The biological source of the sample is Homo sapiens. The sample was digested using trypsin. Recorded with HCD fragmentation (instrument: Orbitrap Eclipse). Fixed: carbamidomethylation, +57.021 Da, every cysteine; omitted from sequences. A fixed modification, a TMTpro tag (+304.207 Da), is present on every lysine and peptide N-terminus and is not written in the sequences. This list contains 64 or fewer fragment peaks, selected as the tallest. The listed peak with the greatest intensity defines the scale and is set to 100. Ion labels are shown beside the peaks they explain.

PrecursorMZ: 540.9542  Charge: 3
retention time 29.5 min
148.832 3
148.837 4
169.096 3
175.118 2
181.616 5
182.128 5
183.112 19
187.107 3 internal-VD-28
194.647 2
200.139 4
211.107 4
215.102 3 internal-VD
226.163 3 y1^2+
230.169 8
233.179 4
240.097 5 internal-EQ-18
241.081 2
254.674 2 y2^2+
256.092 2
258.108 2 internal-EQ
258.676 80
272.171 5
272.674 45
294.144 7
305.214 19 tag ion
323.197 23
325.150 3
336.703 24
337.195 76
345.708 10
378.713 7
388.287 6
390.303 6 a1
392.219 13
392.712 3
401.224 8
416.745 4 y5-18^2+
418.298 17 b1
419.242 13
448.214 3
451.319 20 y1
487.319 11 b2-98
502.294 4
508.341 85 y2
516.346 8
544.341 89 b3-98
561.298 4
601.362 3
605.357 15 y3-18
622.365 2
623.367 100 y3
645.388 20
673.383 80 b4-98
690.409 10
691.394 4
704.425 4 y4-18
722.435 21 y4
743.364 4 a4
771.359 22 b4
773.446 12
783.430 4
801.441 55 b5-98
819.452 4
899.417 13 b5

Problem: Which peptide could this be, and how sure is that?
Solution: LS(+79.97)GEQVDGK
Confidence: 0.99